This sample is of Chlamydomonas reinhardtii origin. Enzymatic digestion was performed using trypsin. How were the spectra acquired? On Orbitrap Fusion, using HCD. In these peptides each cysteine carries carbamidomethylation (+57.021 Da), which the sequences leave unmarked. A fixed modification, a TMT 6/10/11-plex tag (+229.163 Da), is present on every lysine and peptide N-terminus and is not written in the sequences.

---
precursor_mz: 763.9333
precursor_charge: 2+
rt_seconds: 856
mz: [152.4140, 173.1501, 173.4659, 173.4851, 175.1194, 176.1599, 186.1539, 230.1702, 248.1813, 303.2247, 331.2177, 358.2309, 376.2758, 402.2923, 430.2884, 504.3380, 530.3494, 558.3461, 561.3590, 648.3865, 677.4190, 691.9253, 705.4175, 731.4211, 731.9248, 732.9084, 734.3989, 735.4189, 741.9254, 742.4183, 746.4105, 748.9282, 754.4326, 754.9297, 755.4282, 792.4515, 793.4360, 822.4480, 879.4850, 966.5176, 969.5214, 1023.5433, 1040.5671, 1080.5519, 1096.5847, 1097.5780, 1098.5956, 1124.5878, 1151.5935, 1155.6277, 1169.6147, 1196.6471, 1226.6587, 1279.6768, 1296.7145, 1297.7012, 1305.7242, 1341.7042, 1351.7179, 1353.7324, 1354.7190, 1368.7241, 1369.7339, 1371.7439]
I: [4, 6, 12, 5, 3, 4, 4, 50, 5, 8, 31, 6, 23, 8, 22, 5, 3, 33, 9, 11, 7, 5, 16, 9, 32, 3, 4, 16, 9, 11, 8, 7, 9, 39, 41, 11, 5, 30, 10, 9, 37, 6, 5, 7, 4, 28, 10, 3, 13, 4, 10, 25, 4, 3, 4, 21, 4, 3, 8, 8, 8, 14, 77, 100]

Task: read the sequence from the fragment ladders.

The precursor sits at m/z 763.9333 with charge 2+, so the neutral mass is 1525.852 Da.

We read the y series from the C-terminus, starting from water plus a proton (19.018):
y1 376.2758: +357.2580 = K(+229.16)
y2 504.3380: +128.0622 = Q
y3 561.3590: +57.0210 = G
y4 648.3865: +87.0275 = S
y5 735.4189: +87.0324 = S
y6 822.4480: +87.0291 = S
y7 969.5214: +147.0734 = F
y8 1097.5780: +128.0566 = Q
y9 1196.6471: +99.0691 = V
Last y ion to whole peptide (MH+): 330.21 = T with the terminal +229.16

b series, read from the N-terminus, starting from a proton (1.007):
b1 331.2177: +330.2104 = T with the terminal +229.16
b2 430.2884: +99.0707 = V
b3 558.3461: +128.0577 = Q
b4 705.4175: +147.0714 = F
b5 792.4515: +87.0340 = S
b6 879.4850: +87.0335 = S
b7 966.5176: +87.0326 = S
b8 1023.5433: +57.0257 = G
b9 1151.5935: +128.0502 = Q
Gap from the last b ion to MH+ - H2O: 357.26 = K(+229.16)

The match is the peptide TVQFSSSGQK. Its calculated mass is 1525.851 Da.

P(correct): 0.99
Explained peaks: whole tag at 230.1702, a1 at 303.2247, b1 at 331.2177, y1 at 376.2758, a2 at 402.2923, b2 at 430.2884, y2 at 504.3380, a3 at 530.3494, b3 at 558.3461, y3 at 561.3590, y4 at 648.3865, a4 at 677.4190, b4 at 705.4175, y5 at 735.4189, precursor-H2O(2+) at 754.9297, precursor-NH3(2+) at 755.4282, b5 at 792.4515, y6 at 822.4480, b6 at 879.4850, b7 at 966.5176, y7 at 969.5214, b8 at 1023.5433, y8-NH3 at 1080.5519, y8 at 1097.5780, b9 at 1151.5935, y9 at 1196.6471